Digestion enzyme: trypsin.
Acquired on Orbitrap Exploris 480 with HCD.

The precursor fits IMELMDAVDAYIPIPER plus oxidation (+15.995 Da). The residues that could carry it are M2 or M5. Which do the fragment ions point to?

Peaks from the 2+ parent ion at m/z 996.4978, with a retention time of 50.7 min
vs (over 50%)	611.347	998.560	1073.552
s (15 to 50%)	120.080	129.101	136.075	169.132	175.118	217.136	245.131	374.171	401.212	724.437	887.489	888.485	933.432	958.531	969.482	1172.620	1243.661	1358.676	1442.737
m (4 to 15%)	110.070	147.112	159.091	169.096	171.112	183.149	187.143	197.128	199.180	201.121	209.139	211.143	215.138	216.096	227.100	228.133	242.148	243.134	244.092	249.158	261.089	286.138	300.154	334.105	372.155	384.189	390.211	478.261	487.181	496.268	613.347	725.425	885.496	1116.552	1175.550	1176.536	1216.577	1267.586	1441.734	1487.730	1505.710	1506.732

There is a fit between b2 at 245.131, b3 at 374.171 and y13 at 1505.710 and M5, and none between b2 at 245.131, b3 at 374.171 and y13 at 1505.710 and M2. The modification lies on M5, hence IMELM[Oxidation]DAVDAYIPIPER.

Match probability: 99%
Fragment assignments: 136.075 is imm. Y, 171.112 is internal AV, 175.118 is y1, 183.149 is internal IP-CO, 211.143 is internal IP, 215.138 is internal EL-CO, 217.136 is a2, 227.100 is internal PE, 243.134 is internal EL, 245.131 is b2, 261.089 is internal ME, 286.138 is internal DAV, 334.105 is internal M[Oxidation]DA, 374.171 is b3, 384.189 is y3-NH3, 401.212 is y3, 611.347 is y5, 724.437 is y6, 887.489 is y7, 888.485 is y7 13C, 958.531 is y8, 1073.552 is y9, 1172.620 is y10, 1243.661 is y11, 1358.676 is y12, 1487.730 is y13-H2O, 1505.710 is y13